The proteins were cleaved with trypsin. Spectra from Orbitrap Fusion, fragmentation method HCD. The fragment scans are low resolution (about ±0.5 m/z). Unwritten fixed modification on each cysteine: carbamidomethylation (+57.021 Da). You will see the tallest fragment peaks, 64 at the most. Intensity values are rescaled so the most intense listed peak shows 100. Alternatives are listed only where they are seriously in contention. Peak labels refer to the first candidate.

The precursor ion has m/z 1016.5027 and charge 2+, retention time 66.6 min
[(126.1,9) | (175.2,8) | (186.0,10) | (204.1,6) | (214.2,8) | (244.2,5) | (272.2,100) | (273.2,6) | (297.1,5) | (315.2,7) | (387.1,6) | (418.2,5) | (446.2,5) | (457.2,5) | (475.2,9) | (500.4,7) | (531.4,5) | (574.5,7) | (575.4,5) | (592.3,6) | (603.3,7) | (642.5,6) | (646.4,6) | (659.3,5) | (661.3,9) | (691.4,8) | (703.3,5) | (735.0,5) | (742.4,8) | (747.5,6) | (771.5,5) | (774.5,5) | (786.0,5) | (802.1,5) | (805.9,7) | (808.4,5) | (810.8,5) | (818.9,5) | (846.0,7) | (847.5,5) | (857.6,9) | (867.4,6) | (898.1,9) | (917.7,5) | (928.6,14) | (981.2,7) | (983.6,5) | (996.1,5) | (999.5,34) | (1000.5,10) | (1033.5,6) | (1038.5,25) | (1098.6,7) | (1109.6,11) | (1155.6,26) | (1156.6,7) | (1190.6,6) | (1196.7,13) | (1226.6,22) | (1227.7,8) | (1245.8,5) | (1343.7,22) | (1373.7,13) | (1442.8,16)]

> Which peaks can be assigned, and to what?
175.2 [y1 +R] | 272.2 [y2 +P] | 387.1 [y3 +D] | 742.4 [y6 +ELI] | 857.6 [y7 +D] | 928.6 [y8 +A] | 999.5 [y9 +A] | 1098.6 [y10 +V] | 1155.6 [y11 +G] | 1226.6 [y12 +A] | 1373.7 [y13 +F] | 214.2 [b2 +NV] | 315.2 [b3 +T] | 531.4 [b5 +TD] | 659.3 [b6 +Q] | 1033.5 [b10] | 297.1 [b3-H2O] | 186.0 [a2] | 1000.5 [y9 iso1] | 1156.6 [y11 iso1] | 1227.7 [y12 iso1]

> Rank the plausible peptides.
NVTTDQFAGVAADELIDPR [99%]

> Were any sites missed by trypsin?
No.

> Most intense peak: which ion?
The peak at m/z 272.2 is assigned to y2, which represents the last 2 residues (PR), charge 1+.